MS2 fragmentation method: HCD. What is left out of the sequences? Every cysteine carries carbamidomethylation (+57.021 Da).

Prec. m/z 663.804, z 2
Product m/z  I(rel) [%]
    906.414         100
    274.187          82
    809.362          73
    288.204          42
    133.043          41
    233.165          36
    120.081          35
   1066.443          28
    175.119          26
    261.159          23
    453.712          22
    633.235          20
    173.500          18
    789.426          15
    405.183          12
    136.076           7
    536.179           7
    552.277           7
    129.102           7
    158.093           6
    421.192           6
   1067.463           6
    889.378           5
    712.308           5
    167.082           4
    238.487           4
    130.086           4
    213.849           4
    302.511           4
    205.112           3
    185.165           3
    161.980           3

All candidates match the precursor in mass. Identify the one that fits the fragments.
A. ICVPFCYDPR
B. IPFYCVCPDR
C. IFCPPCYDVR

C

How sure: confident, 99%
Explained peaks:
- y7, 906.414
- y2, 274.187
- y6, 809.362
- immonium C(cam), 133.043
- a2, 233.165
- immonium F, 120.081
- y8, 1066.443
- y1, 175.119
- b2, 261.159
- y7^2, 453.712
- PPCYD internal, 633.235
- y6^2, 405.183
- immonium Y, 136.076
- PCYD internal, 536.179
- y4, 552.277
- y1-NH3, 158.093
- b3, 421.192
- y5, 712.308